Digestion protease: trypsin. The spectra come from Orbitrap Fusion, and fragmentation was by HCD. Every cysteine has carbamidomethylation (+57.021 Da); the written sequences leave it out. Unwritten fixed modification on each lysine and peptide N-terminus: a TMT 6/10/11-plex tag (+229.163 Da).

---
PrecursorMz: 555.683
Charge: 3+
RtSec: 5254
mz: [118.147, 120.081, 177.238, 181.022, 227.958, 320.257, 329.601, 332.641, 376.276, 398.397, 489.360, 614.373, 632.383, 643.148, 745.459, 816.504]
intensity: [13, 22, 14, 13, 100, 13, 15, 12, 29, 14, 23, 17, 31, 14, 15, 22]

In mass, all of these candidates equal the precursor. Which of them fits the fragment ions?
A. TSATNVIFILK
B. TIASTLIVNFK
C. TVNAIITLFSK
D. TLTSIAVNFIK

Result: D, TLTSIAVNFIK. b and y ions matched to peaks: 2 for A, 2 for B, 1 for C and 5 for D.

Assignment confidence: 99%
Fragment ions: {"b4+": 632.383, "y1+": 376.276, "y2+": 489.360, "b6+": 816.504, "immonium F": 120.081, "b4-H2O+": 614.373, "b5+": 745.459}